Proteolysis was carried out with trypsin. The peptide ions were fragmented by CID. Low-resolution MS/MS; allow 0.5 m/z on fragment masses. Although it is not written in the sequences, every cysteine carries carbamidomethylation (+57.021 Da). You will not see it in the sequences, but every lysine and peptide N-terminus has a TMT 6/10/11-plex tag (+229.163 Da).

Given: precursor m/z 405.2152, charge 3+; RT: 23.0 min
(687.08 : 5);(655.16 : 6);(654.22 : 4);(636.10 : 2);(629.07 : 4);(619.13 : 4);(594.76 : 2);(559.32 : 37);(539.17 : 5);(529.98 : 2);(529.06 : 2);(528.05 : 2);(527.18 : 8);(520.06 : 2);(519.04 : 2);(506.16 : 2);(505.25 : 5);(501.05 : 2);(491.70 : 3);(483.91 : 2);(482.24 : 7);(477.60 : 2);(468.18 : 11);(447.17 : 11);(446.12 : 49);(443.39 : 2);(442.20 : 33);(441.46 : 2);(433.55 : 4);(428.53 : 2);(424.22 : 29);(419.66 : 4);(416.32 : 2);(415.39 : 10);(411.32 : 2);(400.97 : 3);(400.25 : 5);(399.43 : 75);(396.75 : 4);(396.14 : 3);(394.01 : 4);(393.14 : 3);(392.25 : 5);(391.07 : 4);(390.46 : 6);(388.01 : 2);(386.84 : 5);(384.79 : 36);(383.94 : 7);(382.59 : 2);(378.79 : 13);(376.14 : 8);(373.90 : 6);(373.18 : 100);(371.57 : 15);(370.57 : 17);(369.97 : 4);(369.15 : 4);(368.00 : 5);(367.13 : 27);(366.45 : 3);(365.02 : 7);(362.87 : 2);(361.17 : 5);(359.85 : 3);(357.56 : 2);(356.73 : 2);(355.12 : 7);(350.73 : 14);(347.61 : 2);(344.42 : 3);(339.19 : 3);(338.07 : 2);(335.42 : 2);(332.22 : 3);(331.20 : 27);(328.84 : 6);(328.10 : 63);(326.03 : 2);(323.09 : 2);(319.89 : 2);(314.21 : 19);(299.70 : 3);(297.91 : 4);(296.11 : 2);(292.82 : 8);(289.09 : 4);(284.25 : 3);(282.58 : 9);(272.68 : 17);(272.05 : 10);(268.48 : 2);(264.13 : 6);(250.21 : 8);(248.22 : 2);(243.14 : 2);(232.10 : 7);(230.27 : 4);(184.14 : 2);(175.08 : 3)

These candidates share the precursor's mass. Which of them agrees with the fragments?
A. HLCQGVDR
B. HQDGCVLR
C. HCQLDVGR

HCQLDVGR, candidate C.

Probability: 0.99
Annotated peaks: y1 (175.08); y2 (232.10); y3 (331.20); y4 (446.12); y5 (559.32); y7²⁺ (424.22); b1 (367.13); b2 (527.18); b3 (655.16); b3²⁺ (328.10); b4²⁺ (384.79); b5²⁺ (442.20); y3-NH3 (314.21); y7-H2O²⁺ (415.39); precursor-H2O³⁺ (399.43); b1 iso1 (368.00); y4 iso1 (447.17); b2 iso1 (528.05)